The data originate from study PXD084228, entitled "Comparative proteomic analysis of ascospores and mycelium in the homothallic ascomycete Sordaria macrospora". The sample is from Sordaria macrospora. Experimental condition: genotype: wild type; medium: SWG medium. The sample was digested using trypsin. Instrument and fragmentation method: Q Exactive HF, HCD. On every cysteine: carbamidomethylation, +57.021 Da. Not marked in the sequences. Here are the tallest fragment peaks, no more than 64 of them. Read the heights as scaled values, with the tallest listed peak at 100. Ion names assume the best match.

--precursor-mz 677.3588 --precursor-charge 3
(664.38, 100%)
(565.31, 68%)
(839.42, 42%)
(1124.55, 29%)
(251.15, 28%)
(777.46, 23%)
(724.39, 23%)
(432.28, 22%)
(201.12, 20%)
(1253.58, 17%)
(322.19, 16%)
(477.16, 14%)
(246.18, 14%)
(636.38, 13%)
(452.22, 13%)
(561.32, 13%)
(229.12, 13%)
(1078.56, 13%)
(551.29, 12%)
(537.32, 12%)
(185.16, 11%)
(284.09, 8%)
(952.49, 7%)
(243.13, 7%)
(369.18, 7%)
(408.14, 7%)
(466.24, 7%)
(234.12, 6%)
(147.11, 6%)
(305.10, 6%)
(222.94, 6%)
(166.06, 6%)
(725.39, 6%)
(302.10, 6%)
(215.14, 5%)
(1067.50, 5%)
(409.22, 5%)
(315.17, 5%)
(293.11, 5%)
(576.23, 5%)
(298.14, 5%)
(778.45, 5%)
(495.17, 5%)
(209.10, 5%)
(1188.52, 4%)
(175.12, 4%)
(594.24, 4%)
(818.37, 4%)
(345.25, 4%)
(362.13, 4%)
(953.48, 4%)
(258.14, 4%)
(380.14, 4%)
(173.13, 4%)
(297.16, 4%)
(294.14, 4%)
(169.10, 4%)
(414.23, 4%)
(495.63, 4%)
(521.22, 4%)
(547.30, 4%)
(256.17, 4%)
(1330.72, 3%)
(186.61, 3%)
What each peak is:
y1: 147.11
y3^2: 173.13
int DI-28: 201.12
int HA: 209.10
int IE-28: 215.14
int DI: 229.12
int IE: 243.13
y2: 246.18
b2: 251.15
int GVV: 256.17
int EGD-18: 284.09
int YE: 293.11
int EGD: 302.10
int ASGV: 315.17
b3: 322.19
y3: 345.25
int YES-18: 362.13
int YES: 380.14
int DYE: 408.14
b4: 409.22
y4: 432.28
b5: 466.24
int DYES: 495.17
a6: 537.32
b6-18: 547.30
y5: 561.32
b6: 565.31
a7: 636.38
b7: 664.38
y6: 724.39
b8: 777.46
y7: 839.42
y8: 952.49
b11: 1078.56
y10: 1124.55
y11: 1253.58
Peptide call: IHASGVVIEGDIDYESVVK
Probability: 99%
Modified residues: none
Calculated mass: 2029.0368 Da
Precursor error: +8.8 ppm
Matched intensity: 78%
Taxon: Sordaria macrospora
Measured neutral mass: 2029.055 Da
Order not shown by the fragments: I1-H2, G10-D11